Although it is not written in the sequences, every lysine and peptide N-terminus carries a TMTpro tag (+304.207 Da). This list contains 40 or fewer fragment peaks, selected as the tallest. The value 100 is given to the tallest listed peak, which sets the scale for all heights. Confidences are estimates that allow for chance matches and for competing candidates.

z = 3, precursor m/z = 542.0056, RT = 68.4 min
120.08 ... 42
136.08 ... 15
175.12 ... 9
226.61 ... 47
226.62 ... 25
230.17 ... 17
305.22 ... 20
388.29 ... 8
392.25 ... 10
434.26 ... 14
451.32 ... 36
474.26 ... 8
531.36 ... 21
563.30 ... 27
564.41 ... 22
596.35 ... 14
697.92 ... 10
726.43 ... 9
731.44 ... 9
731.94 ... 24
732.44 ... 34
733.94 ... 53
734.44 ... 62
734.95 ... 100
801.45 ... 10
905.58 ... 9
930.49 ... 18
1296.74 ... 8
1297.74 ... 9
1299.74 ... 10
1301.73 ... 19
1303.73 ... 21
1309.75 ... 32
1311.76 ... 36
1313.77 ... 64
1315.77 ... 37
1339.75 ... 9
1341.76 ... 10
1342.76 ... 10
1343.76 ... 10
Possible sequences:
1. EEVREILK [very high]
Modifications: only the fixed ones
Monoisotopic mass: 1622.9853 Da
Precursor error: +6.0 ppm
Bond coverage: 5 of 7
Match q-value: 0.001
Species: Mus musculus
Stretches of unproven order: V3-E5
Marked peaks: whole tag = 305.22, b1 = 434.26, y1 = 451.32, b5++ = 474.26, y6++ = 531.36, b2 = 563.30, y2 = 564.41, b4-NH3 = 801.45, b5-NH3 = 930.49

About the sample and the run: The sample analysed here came from Mus musculus. The sample: run type: fraction series; material: neocortex; fraction: basic pH fraction 64. The proteins underwent trypsin digestion. Acquisition details: instrument Orbitrap Exploris 480, fragmentation HCD.